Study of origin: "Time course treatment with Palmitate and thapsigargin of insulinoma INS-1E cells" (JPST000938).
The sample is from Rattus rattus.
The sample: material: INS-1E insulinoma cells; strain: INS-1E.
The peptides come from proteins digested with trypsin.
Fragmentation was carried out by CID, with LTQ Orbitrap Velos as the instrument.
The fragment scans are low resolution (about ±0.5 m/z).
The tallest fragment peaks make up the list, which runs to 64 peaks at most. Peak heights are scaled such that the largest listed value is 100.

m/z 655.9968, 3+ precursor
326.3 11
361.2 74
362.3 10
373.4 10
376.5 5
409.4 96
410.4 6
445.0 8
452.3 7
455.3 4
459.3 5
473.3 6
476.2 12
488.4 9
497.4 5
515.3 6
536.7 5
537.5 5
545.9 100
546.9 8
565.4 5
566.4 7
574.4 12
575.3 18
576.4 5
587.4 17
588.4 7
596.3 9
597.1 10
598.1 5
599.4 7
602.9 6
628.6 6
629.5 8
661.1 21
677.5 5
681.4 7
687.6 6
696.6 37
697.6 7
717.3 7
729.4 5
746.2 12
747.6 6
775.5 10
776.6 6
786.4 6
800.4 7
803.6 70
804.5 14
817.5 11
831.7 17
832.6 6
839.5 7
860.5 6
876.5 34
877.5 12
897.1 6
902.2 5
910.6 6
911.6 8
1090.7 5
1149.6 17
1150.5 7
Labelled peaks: 361.2 -> y3 | 362.3 -> y3 M+1 | 409.4 -> b5^2 | 459.3 -> y4-NH3 | 476.2 -> y4 | 488.4 -> b7^2 | 545.9 -> b8^2 | 575.3 -> y5 | 576.4 -> y5 M+1 | 587.4 -> b9-H2O^2 | 596.3 -> b9^2 | 661.1 -> b10^2 | 696.6 -> b11^2 | 746.2 -> b12^2 | 775.5 -> y7 | 776.6 -> y7 M+1 | 803.6 -> b13^2 | 817.5 -> b5 | 876.5 -> y8 | 877.5 -> y8 M+1 | 1090.7 -> b8 | 1149.6 -> y11 | 1150.5 -> y11 M+1
Peptide matches:
* (itraq8)-ARLGDASDTEAVDGER (99%)
Molecular formula: C72[13C]7H132N25[15N]O32
Theoretical neutral mass: 1964.9706 Da
Bonds covered: 8 of 15
Order not fixed by the main ion series: A1-D5, A6-S7, G14-R16